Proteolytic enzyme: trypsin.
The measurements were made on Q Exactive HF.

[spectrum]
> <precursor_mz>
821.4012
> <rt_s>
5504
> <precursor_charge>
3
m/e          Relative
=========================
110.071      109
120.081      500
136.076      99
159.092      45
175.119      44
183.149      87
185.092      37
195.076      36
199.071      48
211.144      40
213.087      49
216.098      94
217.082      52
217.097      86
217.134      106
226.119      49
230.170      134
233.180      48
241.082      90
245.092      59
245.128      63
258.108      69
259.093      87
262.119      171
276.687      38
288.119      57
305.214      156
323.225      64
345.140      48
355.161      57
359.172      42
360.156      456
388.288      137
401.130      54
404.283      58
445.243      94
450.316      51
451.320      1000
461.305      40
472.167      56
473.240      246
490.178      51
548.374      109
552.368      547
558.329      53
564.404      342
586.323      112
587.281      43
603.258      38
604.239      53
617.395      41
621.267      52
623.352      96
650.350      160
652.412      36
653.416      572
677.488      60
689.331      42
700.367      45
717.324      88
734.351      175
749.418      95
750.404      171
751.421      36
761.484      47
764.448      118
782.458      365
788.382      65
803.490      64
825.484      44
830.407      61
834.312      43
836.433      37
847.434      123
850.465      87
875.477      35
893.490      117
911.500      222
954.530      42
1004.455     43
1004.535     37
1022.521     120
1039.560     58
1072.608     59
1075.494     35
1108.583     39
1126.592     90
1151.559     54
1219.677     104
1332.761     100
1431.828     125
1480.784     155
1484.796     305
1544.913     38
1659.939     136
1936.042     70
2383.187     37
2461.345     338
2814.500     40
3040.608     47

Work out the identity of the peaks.
- y1 +K[TMTpro], 451.32
- y2 +T, 552.37
- y2^2, 276.69
- y3 +T, 653.42
- y4 +E, 782.46
- y5 +E, 911.50
- y6 +Q, 1039.56
- y7 +S, 1126.59
- b2 +FN, 262.12
- b3 +P, 359.17
- b5 +FD, 621.27
- b6 +L, 734.35
- b7 +I, 847.43
- y4-18, 764.45
- y5-18, 893.49
- y7-18, 1108.58
- b2-17, 245.09
- b5-18, 603.26
- b5-17, 604.24
- b6-17, 717.32
- b7-17, 830.41
- SE-18 internal, 199.07
- SQ internal, 216.10
- SE internal, 217.08
- PF-28 internal, 217.13
- EE-18 internal, 241.08
- PF internal, 245.13
- QE internal, 258.11
- EE internal, 259.09
- SEA internal, 288.12
- SQE internal, 345.14
- PFD internal, 360.16
- PFDL internal, 473.24
- PFDLI internal, 586.32
- imm(F), 120.08
- cleaved tag, 305.21

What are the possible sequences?
FNPFDLISDSEASQEETTK[TMTpro] (0.99)

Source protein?
Protein piccolo (Pclo, Q9JKS6), residues 169 to 187.

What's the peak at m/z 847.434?
For m/z 847.434, the assignment is b7: the first 7 residues (FNPFDLI), charge 1+.

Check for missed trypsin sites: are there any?
None were missed.